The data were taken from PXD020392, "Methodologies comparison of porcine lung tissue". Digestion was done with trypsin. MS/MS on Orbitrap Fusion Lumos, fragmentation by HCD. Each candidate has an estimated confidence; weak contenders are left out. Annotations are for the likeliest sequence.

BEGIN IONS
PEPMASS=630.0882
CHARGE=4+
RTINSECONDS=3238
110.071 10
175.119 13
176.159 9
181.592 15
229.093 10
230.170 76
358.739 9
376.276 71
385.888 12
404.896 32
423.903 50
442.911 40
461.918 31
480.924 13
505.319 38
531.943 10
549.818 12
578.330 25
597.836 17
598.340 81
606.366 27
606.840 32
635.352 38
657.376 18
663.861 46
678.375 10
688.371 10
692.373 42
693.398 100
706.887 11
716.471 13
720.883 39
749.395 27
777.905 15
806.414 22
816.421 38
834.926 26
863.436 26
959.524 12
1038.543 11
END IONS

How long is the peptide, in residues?
The peptide is 24 residues long.

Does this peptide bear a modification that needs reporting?
The answer is yes: a TMT 6/10/11-plex tag on the N-terminus, a TMT 6/10/11-plex tag on K1 and a TMT 6/10/11-plex tag on K24.

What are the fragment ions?
376.276: y1
505.319: y2
606.366: y3
693.398: y4
716.471: b2
358.739: b2++
549.818: b8++
578.330: b9++
606.840: b10++
635.352: b11++
663.861: b12++
692.373: b13++
720.883: b14++
749.395: b15++
777.905: b16++
806.414: b17++
834.926: b18++
863.436: b19++
597.836: b10-H2O++
229.093: internal GGGG
230.170: tag ion

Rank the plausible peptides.
- [+229.1629]-K[+229.1629]EPGGGGGGGGGGGGGGGGVSTEK[+229.1629] (very high)

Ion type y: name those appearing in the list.
y1, y2, y3 and y4.

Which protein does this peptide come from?
Zinc finger protein 503 (ZNF503, F1S2F2), residues 182 to 205.

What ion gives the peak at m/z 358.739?
m/z 358.739 is identified as b2++, representing the first 2 residues (KE), charge 2+.

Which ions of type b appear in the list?
b2, b8, b9, b10, b11, b12, b13, b14, b15, b16, b17, b18 and b19.